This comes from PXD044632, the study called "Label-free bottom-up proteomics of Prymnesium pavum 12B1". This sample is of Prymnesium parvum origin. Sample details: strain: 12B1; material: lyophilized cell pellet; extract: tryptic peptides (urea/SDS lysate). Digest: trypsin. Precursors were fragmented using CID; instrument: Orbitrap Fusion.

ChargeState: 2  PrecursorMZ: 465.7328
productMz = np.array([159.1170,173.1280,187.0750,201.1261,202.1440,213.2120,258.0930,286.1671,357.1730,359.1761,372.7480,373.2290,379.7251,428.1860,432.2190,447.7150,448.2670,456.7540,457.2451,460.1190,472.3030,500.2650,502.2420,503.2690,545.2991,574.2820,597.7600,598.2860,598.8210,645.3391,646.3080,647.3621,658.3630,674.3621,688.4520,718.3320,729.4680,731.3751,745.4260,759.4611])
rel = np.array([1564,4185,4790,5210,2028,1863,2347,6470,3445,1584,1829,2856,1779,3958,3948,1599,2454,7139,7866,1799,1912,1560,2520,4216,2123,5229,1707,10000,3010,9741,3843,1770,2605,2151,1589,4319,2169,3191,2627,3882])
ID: DAVAAAEQR
Match confidence: 99%
Other candidates: none
Calculated monoisotopic mass: 929.4567 Da
Matched intensity: 23%
Bonds covered: 5 of 8
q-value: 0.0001
Protein's organism: Prymnesium parvum
Measured neutral mass: 929.451 Da
Assigned peaks: 645.3391 = y_6; 574.2820 = y_5; 187.0750 = b_2; 503.2690 = y_4; 432.2190 = y_3; 357.1730 = b_4